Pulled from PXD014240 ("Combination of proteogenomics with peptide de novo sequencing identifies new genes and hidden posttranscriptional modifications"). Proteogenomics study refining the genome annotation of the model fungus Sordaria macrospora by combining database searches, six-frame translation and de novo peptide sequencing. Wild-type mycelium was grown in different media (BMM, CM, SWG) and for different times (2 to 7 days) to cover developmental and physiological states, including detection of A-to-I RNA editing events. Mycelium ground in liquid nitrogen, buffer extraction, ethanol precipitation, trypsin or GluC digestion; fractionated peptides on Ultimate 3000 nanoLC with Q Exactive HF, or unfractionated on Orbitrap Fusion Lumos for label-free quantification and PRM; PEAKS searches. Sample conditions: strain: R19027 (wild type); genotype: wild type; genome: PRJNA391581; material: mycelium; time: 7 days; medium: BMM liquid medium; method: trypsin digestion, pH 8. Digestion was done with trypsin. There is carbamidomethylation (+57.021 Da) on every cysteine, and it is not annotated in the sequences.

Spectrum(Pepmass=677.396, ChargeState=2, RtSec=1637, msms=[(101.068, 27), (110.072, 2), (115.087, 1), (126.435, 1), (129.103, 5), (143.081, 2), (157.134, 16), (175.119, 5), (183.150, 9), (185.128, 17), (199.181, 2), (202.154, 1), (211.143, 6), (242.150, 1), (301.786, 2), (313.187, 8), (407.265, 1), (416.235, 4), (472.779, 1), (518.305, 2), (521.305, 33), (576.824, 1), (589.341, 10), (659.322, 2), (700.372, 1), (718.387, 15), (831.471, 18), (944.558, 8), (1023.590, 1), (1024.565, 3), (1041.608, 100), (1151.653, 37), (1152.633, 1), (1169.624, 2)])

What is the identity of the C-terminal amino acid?
Arginine, i.e. R.

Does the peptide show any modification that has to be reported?
No, there is none to report.

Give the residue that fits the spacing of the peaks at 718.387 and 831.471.
The spacing comes out at 113.084. That corresponds to leucine or isoleucine (L/I), residue mass 113.084.

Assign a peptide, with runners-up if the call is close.
ALQPIIEATNKR - very strong, 99%

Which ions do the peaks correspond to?
175.119 = y1; 518.305 = y4; 589.341 = y5; 718.387 = y6; 831.471 = y7; 416.235 = y7++; 944.558 = y8; 472.779 = y8++; 1041.608 = y9; 521.305 = y9++; 185.128 = b2; 313.187 = b3; 700.372 = y6-H2O; 1023.590 = y9-H2O; 1151.653 = y10-H2O; 1152.633 = y10-NH3; 576.824 = y10-NH3++; 157.134 = a2; 183.150 = int PI-CO; 211.143 = int PI; 242.150 = int LQ

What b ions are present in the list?
b2 and b3.

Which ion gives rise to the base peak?
m/z 1041.608 is identified as y9, representing the last 9 residues (PIIEATNKR), charge 1+.